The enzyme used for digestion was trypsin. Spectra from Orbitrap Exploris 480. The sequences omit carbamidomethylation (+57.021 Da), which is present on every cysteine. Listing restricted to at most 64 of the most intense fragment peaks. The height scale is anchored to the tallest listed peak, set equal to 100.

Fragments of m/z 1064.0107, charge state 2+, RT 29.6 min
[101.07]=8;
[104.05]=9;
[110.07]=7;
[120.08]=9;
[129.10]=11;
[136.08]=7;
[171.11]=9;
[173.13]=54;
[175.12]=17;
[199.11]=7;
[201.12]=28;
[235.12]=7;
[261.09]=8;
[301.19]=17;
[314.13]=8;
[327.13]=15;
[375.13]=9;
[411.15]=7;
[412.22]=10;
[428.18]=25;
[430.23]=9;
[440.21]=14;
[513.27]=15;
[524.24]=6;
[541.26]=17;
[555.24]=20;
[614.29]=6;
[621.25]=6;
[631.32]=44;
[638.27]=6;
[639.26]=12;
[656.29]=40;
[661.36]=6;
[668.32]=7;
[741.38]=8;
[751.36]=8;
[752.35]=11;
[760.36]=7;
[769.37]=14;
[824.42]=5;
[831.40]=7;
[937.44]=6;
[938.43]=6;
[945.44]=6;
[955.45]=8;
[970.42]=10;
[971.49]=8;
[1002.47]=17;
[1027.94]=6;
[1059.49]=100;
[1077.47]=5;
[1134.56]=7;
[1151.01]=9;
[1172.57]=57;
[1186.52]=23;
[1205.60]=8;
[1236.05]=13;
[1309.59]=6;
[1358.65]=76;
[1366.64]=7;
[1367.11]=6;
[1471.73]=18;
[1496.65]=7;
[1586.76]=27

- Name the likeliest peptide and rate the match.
  TPDNIDIWIGGNAEPMVER
Match confidence: 99%
Other candidates: -

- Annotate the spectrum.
  y10 = 1059.49 | y12 = 1358.65 | y11 = 1172.57 | y5 = 631.32 | b6 = 656.29 | y14 = 1586.76 | b4 = 428.18 | PDNID internal = 555.24 | y13 = 1471.73 | y9 = 1002.47 | b5 = 541.26 | y1 = 175.12 | a5 = 513.27 | PDN internal = 327.13 | PDNI internal = 440.21 | b7 = 769.37 | b6-NH3 = 639.26 | b7-NH3 = 752.35 | M immonium = 104.05 | a2 = 171.11 | b8 = 955.45 | b3 = 314.13 | a7 = 741.38 | b7-H2O = 751.36 | PDNIDI internal = 668.32 | y6 = 760.36 | b2 = 199.11 | y7 = 831.40 | b4-NH3 = 411.15 | b8-NH3 = 938.43 | y5-NH3 = 614.29 | y8 = 945.44 | b6-H2O = 638.27 | b5-NH3 = 524.24 | b8-H2O = 937.44

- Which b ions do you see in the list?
  b2, b3, b4, b5, b6, b7 and b8.

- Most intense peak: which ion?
  Peak m/z 1059.49 -> y10: the last 10 residues (GGNAEPMVER), charge 1+.

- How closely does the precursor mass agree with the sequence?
  theoretical_mz=1064.0124; error=-1.6 ppm.